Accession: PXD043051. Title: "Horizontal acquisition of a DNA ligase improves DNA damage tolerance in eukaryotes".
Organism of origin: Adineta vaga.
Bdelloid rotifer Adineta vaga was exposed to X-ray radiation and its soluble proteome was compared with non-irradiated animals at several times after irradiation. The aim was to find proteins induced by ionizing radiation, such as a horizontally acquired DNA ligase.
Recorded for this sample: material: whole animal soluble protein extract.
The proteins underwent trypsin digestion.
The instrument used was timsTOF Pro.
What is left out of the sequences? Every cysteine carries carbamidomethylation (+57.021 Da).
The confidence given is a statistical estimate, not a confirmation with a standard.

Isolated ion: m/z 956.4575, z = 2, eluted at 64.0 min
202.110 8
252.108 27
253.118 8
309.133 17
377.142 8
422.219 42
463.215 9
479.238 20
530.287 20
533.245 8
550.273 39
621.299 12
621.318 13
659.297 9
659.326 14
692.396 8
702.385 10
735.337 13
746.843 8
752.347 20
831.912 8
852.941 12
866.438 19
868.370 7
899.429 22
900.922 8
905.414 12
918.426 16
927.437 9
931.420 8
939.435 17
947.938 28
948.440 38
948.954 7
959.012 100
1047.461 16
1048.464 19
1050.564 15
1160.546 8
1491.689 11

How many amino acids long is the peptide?
17 residues.

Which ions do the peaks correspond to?
y4: 530.287
y5: 659.326
y7: 918.426
y8: 1047.461
y9: 1160.546
y16++: 899.429
b2: 252.108
b3: 309.133
b4: 422.219
b5: 479.238
b6: 550.273
b7: 621.318
b8: 752.347
b6-NH3: 533.245
b8-NH3: 735.337
prec-NH3++: 947.938
prec-NH3++ 13C: 948.440
y8 13C: 1048.464

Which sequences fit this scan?
1. NHGIGAAMLECVEHFAR	secure, 99%

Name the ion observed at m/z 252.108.
At m/z 252.108 the ion is b2, which denotes the first 2 residues (NH), charge 1+.

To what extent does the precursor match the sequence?
Calc. m/z 956.4513, error +6.5 ppm.

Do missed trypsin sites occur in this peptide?
It has none.